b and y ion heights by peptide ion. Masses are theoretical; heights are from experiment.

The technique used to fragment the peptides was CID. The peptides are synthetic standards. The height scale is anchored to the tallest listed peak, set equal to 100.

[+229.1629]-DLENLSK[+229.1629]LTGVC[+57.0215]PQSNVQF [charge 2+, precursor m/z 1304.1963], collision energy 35
458.281;1% (b2)
507.256;1% (y4)
587.324;12% (b3)
701.367;10% (b4)
814.451;21% (b5)
814.985;8% (b11++)
819.400;21% (y7)
895.000;16% (b12++)
901.483;11% (b6)
943.526;3% (b13++)
979.430;22% (y8)
1007.556;34% (b14++)
1011.038;1% (y16++)
1051.072;22% (b15++)
1078.499;2% (y9)
1108.093;95% (b16++)
1135.520;16% (y10)
1157.627;84% (b17++)
1221.657;100% (b18++)
1236.568;6% (y11)
1258.741;22% (b7)
1349.652;4% (y12)
1371.825;27% (b8)
1472.872;24% (b9)
1529.894;17% (b10)
1628.962;57% (b11)
1706.910;9% (y13)
1788.993;33% (b12)
1793.942;3% (y14)
1907.026;5% (y15)

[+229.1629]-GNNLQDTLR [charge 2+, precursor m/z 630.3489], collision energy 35
287.192;2% (b1)
288.203;3% (y2)
373.214;2% (y6++)
389.251;83% (y3)
401.235;4% (b2)
487.257;6% (y8++)
504.278;5% (y4)
515.278;12% (b3)
745.420;4% (y6)
756.420;15% (b5)
859.463;4% (y7)
871.447;100% (b6)
972.495;12% (b7)
973.506;9% (y8)
1085.579;12% (b8)

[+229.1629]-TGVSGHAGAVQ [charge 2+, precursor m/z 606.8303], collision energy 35
363.680;2% (y8++)
384.714;8% (b6++)
413.214;2% (y9++)
420.232;12% (b7++)
441.725;2% (y10++)
445.241;1% (y5)
448.743;26% (b8++)
484.262;100% (b9++)
487.308;2% (b3)
533.796;68% (b10++)
574.340;25% (b4)
582.299;4% (y6)
631.361;3% (b5)
726.353;7% (y8)
768.420;12% (b6)
825.421;8% (y9)
839.457;5% (b7)
967.516;3% (b9)
1066.584;6% (b10)

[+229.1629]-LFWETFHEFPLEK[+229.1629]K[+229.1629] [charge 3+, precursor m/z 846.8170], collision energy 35
343.254;16% (b1)
367.270;13% (y2++)
376.276;24% (y1)
431.792;6% (y3++)
488.334;3% (y4++)
490.323;17% (b2)
536.860;53% (y5++)
595.813;27% (b7++)
610.394;65% (y6++)
660.335;96% (b8++)
674.916;23% (y7++)
676.402;15% (b3)
733.534;57% (y2)
743.445;43% (y8++)
782.395;11% (b10++)
805.445;39% (b4)
816.979;26% (y9++)
838.937;11% (b11++)
862.576;18% (y3)
867.503;32% (y10++)
903.459;15% (b12++)
906.492;24% (b5)
932.024;19% (y11++)
975.660;14% (y4)
1025.064;22% (y12++)
1053.561;45% (b6)
1072.713;100% (y5)
1082.088;21% (b13++)
1098.598;55% (y13++)
1190.620;85% (b7)
1219.781;40% (y6)
1319.662;25% (b8)
1348.824;14% (y7)
1466.731;15% (b9)
1485.883;2% (y8)
1632.951;1% (y9)
1805.910;3% (b12)

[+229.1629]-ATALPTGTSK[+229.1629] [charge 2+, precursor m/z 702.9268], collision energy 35
301.207;7% (b1)
376.276;14% (y1)
402.255;9% (b2)
410.242;1% (y6++)
463.308;6% (y2)
473.292;38% (b3)
564.355;3% (y3)
586.376;71% (b4)
621.377;8% (y4)
683.429;3% (b5)
722.425;5% (y5)
784.477;3% (b6)
819.477;100% (y6)
841.498;1% (b7)
932.561;15% (y7)
942.546;3% (b8)
1003.599;8% (y8)
1029.578;3% (b9)
1104.646;11% (y9)

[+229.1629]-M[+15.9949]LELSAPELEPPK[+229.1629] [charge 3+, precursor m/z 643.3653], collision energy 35
237.168;4% (y2++)
285.694;63% (y3++)
350.216;2% (y4++)
376.276;19% (y1)
377.206;7% (b1)
406.758;1% (y5++)
471.279;4% (y6++)
473.328;19% (y2)
490.290;4% (b2)
519.805;23% (y7++)
555.324;2% (y8++)
570.381;100% (y3)
598.840;60% (y9++)
619.332;11% (b3)
655.382;3% (y10++)
699.424;12% (y4)
719.903;3% (y11++)
732.416;7% (b4)
812.508;2% (y5)
819.448;9% (b5)
890.485;40% (b6)
1038.603;2% (y7)
1116.581;3% (b8)
1358.708;12% (b10)

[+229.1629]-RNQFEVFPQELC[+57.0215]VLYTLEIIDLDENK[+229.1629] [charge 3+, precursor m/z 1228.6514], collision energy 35
376.276;15% (y1)
490.319;11% (y2)
500.314;7% (b2)
575.814;4% (b7++)
619.361;22% (y3)
628.373;11% (b3)
659.359;11% (y9++)
688.370;4% (b9++)
715.901;4% (y10++)
734.388;19% (y4)
752.891;11% (b10++)
766.424;4% (y11++)
775.441;7% (b4)
809.433;11% (b11++)
847.472;30% (y5)
889.448;11% (b12++)
904.484;19% (b5)
938.982;26% (b13++)
954.032;4% (y14++)
962.499;52% (y6)
995.525;44% (b14++)
1003.552;11% (b6)
1034.048;7% (y15++)
1075.583;48% (y7)
1077.056;59% (b15++)
1090.590;11% (y16++)
1127.580;37% (b16++)
1150.621;78% (b7)
1155.111;15% (y17++)
1184.122;100% (b17++)
1188.667;67% (y8)
1247.673;11% (b8)
1248.643;89% (b18++)
1267.667;22% (y19++)
1305.185;100% (b19++)
1317.710;48% (y9)
1341.201;11% (y20++)
1361.727;67% (b20++)
1390.735;7% (y21++)
1419.241;85% (b21++)
1430.794;22% (y10)
1475.783;41% (b22++)
1528.791;7% (y23++)
1531.842;22% (y11)
1533.296;44% (b23++)
1592.820;7% (y24++)
1597.818;11% (b24++)
1617.859;7% (b11)
1649.841;7% (y25++)
1654.839;19% (b25++)
1694.905;37% (y12)
1777.889;4% (b12)
1807.989;19% (y13)

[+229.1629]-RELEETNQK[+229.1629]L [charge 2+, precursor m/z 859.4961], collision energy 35
386.271;26% (b1)
443.745;1% (b5++)
489.360;27% (y2)
515.314;12% (b2)
602.343;2% (y8++)
615.320;4% (b8++)
617.418;22% (y3)
628.398;16% (b3)
731.461;25% (y4)
757.441;95% (b4)
793.949;100% (b9++)
832.509;84% (y5)
886.483;56% (b5)
961.552;85% (y6)
987.531;8% (b6)
1090.594;19% (y7)
1101.574;25% (b7)
1203.678;31% (y8)
1229.632;26% (b8)
1332.721;37% (y9)

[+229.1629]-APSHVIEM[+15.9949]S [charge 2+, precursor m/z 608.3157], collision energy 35
253.085;9% (y2)
301.207;7% (b1)
311.679;16% (b4++)
361.213;28% (b5++)
382.128;9% (y3)
417.755;18% (b6++)
482.277;70% (b7++)
485.292;6% (b3)
495.212;13% (y4)
555.794;100% (b8++)
594.280;12% (y5)
622.351;15% (b4)
721.419;40% (b5)
731.339;3% (y6)
834.503;46% (b6)
915.424;6% (y8)
963.546;15% (b7)

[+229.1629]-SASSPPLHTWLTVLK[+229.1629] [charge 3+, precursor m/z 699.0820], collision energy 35
376.276;23% (y1)
388.239;1% (b2)
475.271;2% (b3)
489.360;58% (y2)
503.780;26% (b8++)
545.347;18% (y7++)
554.303;29% (b9++)
562.303;10% (b4)
588.428;22% (y3)
613.877;4% (y8++)
647.343;23% (b10++)
659.356;1% (b5)
670.419;3% (y9++)
689.476;33% (y4)
703.885;15% (b11++)
718.945;1% (y10++)
754.409;18% (b12++)
756.409;2% (b6)
767.471;4% (y11++)
802.560;100% (y5)
803.943;40% (b13++)
810.987;1% (y12++)
860.485;30% (b14++)
869.493;23% (b7)
988.639;16% (y6)
1006.552;5% (b8)
1089.687;12% (y7)